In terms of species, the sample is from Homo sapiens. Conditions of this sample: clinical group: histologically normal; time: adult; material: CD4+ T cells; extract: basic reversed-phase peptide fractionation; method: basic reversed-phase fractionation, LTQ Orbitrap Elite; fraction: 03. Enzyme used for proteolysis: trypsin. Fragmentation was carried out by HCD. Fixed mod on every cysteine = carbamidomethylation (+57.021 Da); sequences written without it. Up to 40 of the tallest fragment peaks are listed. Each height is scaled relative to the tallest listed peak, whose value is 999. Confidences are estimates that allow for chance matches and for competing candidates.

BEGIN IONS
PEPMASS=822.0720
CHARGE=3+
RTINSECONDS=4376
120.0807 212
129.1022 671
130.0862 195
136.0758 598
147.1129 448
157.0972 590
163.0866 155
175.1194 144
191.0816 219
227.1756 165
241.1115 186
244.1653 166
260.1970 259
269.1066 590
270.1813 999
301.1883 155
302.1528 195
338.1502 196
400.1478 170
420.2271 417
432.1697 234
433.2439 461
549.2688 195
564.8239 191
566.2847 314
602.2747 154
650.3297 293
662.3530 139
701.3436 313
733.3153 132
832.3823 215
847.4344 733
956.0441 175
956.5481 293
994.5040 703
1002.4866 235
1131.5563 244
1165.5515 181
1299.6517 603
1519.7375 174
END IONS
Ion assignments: y1 +K 147.1129; y2 +L 260.1970; y3 +C 420.2271; y4 +E 549.2688; y5 +L 662.3530; y7 +GQ 847.4344; y8 +F 994.5040; y9 +H 1131.5563; y9²⁺ 566.2847; y11 +PA 1299.6517; y11²⁺ 650.3297; y13 +GY 1519.7375; b1 +[Carbamyl]-L 157.0972; b2 +L 270.1813; b3 +Y 433.2439; b5 +MH 701.3436; b6 +M 832.3823; b8 +LG 1002.4866; b9 +Y 1165.5515; y1-NH3 130.0862; a1 129.1022; int MH-CO 241.1115; int MH 269.1066; int MLG 302.1528; int MHM 400.1478; int YMH 432.1697; F immonium 120.0807; Y immonium 136.0758
Best hit: [Carbamyl]-LLYMHMLGYPAHFGQLECLK [99%]
Mods: carbamylation on the N-terminus; Formula: C113H170N28O28S3; Calculated monoisotopic mass: 2463.1902 Da; Precursor mass error: +1.6 ppm; Source protein: AP-1 complex subunit gamma-1 (AP1G1, O43747); Position in protein: 53-72; Organism: Homo sapiens; Precursor neutral mass: 2463.194 Da